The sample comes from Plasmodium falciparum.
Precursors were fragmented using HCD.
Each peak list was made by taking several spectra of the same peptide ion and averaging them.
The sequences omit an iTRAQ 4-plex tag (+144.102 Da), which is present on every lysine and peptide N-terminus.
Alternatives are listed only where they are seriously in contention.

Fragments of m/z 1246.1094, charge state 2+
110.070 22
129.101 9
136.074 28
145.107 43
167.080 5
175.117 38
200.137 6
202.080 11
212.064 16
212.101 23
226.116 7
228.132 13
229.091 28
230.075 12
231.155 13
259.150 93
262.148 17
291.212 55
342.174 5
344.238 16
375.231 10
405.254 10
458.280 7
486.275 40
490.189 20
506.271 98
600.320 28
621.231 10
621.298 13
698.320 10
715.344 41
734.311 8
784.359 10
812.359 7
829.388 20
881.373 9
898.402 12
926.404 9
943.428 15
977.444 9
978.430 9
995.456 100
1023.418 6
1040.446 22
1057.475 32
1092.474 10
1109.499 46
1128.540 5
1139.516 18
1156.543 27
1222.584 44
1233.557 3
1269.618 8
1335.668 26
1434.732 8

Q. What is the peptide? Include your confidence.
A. NINNDNNNVILNPNYDMISR
Confidence in the match: almost certain, 99%
Other contenders: none in contention

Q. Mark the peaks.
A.
136.074	Imm-Y
145.107	cleaved tag
175.117	y1
200.137	IN-CO internal
202.080	ND-CO internal
212.101	NP internal
228.132	IN internal
229.091	NN internal
230.075	ND internal
231.155	a1
259.150	b1
262.148	y2
342.174	INN internal
344.238	a2
375.231	y3
458.280	a3
486.275	b3
490.189	PNYD internal
506.271	y4
600.320	b4
621.231	PNYDM internal
621.298	y5
698.320	b5-NH3
715.344	b5
734.311	PNYDMI internal
784.359	y6
812.359	b6-NH3
829.388	b6
881.373	y7-NH3
898.402	y7
926.404	b7-NH3
943.428	b7
977.444	y8-H2O
978.430	y8-NH3
995.456	y8
1040.446	b8-NH3
1057.475	b8
1092.474	y9-NH3
1109.499	y9
1128.540	a9
1139.516	b9-NH3
1156.543	b9
1222.584	y10
1269.618	b10
1335.668	y11
1434.732	y12

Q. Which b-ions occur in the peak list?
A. b1, b3, b4, b5, b6, b7, b8, b9 and b10.

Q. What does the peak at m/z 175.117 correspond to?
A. Peak m/z 175.117 -> y1: the last residue (R), charge 1+.